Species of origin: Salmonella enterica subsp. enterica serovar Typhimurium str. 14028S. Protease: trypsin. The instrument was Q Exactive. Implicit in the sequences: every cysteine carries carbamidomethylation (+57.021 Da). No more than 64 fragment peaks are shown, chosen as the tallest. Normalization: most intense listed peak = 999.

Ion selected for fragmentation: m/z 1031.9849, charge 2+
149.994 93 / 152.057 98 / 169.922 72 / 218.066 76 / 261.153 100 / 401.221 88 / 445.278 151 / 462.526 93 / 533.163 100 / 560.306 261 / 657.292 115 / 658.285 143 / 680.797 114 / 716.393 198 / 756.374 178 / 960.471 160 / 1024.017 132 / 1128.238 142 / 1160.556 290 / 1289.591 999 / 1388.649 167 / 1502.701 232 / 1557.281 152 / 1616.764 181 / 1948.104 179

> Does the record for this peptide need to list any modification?
No modification to report.

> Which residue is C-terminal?
K, that is, lysine.

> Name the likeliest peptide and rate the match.
ELGFNNVEEAEDGVDALNK
Probability correct: 99%

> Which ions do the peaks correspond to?
1289.59 y12, 1160.56 y11, 560.31 y5, 1502.70 y14, 716.39 y7, 1616.76 y15, 756.37 b7-H2O, 1388.65 y13, 960.47 y9, 445.28 y4, 658.29 b6-NH3, 657.29 b6-H2O, 261.15 y2